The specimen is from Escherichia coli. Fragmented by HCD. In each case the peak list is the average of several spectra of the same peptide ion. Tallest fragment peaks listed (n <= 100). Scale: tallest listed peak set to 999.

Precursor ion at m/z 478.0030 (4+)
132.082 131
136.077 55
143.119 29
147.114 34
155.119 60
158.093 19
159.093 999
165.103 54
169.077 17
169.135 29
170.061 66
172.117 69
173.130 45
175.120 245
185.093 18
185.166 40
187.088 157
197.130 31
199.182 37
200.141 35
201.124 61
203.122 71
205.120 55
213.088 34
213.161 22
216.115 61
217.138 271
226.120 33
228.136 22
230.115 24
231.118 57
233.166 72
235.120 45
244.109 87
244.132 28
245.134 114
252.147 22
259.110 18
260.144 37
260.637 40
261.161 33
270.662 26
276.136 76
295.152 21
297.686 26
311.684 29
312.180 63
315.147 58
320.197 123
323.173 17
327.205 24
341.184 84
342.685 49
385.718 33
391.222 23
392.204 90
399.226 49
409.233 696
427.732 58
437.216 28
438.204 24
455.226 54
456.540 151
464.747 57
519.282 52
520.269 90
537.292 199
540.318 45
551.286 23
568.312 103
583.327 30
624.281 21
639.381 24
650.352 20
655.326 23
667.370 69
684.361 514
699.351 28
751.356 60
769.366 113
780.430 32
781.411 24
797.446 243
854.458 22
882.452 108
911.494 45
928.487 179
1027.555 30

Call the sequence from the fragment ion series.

The neutral mass calculated from the precursor m/z 478.0030 and charge 4+ is 1907.983 Da.

y series from the C-terminal end, starting value H2O + H+ (19.018):
y1 175.120: +156.102 = R
y2 312.180: +137.060 = H
y3 409.233: +97.053 = P
y4 537.292: +128.059 = Q
y5 684.361: +147.069 = F
y6 797.446: +113.085 = L/I
y7 928.487: +131.041 = M
y8 1027.555: +99.068 = V
Difference between MH+ and the last y ion: 881.44 = an open gap

b-ion ladder, read starting at the N-terminus, from a single proton (1.007):
b(n) 315.147: +314.140 = maybe Q + W; order not shown
b(n) 655.326: +340.179 = an open gap
b(n) 769.366: +114.040 = N
b(n) 882.452: +113.086 = L/I

Putting the steps together: (314.140 Da)(340.179 Da)NLVMLFQPHR. This is not a full sequence. I and L are not distinguished.

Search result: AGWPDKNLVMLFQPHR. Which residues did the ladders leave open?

AGW weighs 314.138, for the gap of 314.140.
PDK weighs 340.175, for the gap of 340.179.
Calculated mass 1907.983 Da; observed 1907.983 Da.

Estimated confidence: 0.99
Peak annotations:
158.093 y1-NH3
159.093 immonium W
175.120 y1
185.093 internal PD-CO
185.166 internal LV-CO
200.141 internal NL-CO
203.122 internal VM-CO
205.120 y3^2
213.088 internal PD
213.161 internal LV
216.115 internal GW-CO
217.138 internal ML-CO
226.120 internal QP
228.136 internal NL
231.118 internal VM
233.166 internal LF-CO
235.120 internal PH
244.109 internal GW
244.132 internal DK
245.134 internal ML
260.637 y4-NH3^2
261.161 internal LF
276.136 internal FQ
295.152 y2-NH3
312.180 y2
315.147 b3
327.205 internal NLV
341.184 internal PDK
342.685 y5^2
391.222 y3-H2O
392.204 y3-NH3
399.226 y6^2
409.233 y3
455.226 internal PDKN
464.747 y7^2
519.282 y4-H2O
520.269 y4-NH3
537.292 y4
568.312 internal PDKNL
655.326 b6
684.361 y5
751.356 b7-H2O
769.366 b7
797.446 y6
854.458 a8
882.452 b8
928.487 y7
1027.555 y8